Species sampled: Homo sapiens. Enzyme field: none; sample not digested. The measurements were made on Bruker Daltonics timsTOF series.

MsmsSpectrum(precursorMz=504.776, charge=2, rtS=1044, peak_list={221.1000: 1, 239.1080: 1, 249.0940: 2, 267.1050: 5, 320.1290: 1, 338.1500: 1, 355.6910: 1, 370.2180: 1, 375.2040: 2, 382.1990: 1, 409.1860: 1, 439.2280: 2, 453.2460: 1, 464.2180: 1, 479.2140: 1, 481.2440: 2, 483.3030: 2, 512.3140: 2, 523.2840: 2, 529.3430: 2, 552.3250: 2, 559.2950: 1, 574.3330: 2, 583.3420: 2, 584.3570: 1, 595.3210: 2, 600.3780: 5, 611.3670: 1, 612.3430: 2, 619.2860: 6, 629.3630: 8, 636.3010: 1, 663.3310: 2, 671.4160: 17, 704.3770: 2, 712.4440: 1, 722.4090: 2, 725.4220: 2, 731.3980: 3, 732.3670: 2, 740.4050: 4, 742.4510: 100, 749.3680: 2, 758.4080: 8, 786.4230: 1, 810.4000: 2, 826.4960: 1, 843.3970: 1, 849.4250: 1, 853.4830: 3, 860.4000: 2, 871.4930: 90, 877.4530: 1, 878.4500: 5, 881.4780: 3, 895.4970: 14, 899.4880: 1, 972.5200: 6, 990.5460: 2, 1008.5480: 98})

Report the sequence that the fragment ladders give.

The uncharged mass of the precursor at m/z 504.776 (2+) is 1007.537 Da.

y ions in order from the C-terminus, measured from water plus a proton (19.018):
y(n) 529.3430: +510.3252 = an unresolved gap
y(n) 600.3780: +71.0350 = A
y(n) 671.4160: +71.0380 = A
y(n) 742.4510: +71.0350 = A
y(n) 871.4930: +129.0420 = E
Step from the last y ion to MH+: 137.05 = H

b fragments, read from the N-terminus, starting with one proton (1.007):
b2 267.1050: +266.0977 = a gap consistent with E + H
b3 338.1500: +71.0450 = A
b4 409.1860: +71.0360 = A
b(n) 877.4530: +468.2670 = an unresolved gap
Step from the final b ion to the whole peptide (MH+ - H2O): 113.08 = L/I

b 877.4530 plus y 529.3430 differs from the neutral mass plus two protons by 397.24 = an unresolved gap

These singly charged ions give only part of the sequence: HEAAA[gap 397.24]L. Leu and Ile weigh the same, so both are written L.

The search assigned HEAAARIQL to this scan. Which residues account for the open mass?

397.24 = RIQ (calculated 397.244)
Total: 1007.551 Da calculated, 1007.537 Da from the precursor.

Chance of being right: 99%
Fragment matches: a(2) = 239.1080, b(2)-18 = 249.0940, b(2) = 267.1050, b(3)-18 = 320.1290, b(3) = 338.1500, internal-AAAR = 370.2180, b(7)^2 = 375.2040, b(4) = 409.1860, b(8)^2 = 439.2280, y(4)-17 = 512.3140, y(4) = 529.3430, y(5)-17 = 583.3420, y(5) = 600.3780, b(6)-17 = 619.2860, b(6) = 636.3010, y(6) = 671.4160, y(7)-17 = 725.4220, b(7)-18 = 731.3980, b(7)-17 = 732.3670, y(7) = 742.4510, y(8)-18 = 853.4830, y(8) = 871.4930, b(8) = 877.4530, p = 1008.5480